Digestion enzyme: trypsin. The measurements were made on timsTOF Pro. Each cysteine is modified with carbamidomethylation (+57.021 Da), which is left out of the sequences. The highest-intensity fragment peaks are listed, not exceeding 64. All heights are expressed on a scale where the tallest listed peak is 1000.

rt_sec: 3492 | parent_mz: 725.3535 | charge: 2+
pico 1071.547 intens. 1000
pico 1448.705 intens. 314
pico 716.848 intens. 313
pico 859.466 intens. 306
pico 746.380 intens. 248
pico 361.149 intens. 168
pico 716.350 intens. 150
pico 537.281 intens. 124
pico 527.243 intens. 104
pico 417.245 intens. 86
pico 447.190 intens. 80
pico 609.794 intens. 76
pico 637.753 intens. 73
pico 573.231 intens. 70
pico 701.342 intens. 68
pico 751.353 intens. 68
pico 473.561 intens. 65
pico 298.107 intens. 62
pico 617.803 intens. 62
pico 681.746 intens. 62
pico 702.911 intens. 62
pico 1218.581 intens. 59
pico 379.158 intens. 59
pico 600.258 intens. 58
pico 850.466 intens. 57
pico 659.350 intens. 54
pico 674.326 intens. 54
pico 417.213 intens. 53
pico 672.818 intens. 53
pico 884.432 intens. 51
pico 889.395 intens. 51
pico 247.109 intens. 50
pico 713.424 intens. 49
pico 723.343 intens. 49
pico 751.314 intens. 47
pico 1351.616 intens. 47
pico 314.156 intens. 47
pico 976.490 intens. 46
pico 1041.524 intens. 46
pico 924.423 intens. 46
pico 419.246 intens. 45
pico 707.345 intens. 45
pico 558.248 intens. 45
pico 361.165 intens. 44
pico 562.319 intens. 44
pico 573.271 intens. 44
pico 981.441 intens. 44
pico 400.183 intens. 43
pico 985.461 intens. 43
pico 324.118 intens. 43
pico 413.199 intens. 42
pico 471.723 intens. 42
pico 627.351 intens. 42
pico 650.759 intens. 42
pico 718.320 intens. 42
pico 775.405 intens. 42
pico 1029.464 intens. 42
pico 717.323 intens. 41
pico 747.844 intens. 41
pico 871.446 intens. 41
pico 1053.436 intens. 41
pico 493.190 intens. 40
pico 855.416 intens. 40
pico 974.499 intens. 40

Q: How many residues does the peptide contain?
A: 12 amino acid residues.

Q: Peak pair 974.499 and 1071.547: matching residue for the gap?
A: Gap: 97.048 | Match: proline (P) | Residue mass: 97.053

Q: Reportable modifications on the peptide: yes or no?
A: None to report.

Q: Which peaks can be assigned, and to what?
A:
361.149: b3-H2O
379.158: b3
417.245: y3
573.231: b5-H2O
617.803: y10(2+)
659.350: y5
716.350: prec-H2O(2+)
716.848: prec-NH3(2+)
746.380: y6
859.466: y7
974.499: y8
1071.547: y9

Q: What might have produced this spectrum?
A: QSYPDLSNQLER
ID confidence: confident
Runners-up: none

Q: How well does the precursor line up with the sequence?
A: Referenced to the computed m/z of 725.3521, the error is +2.0 ppm.

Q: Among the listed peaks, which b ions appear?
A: b3.

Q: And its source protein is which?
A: Probable transketolase (SPBC2G5.05, Q9URM2), residues 325 to 336.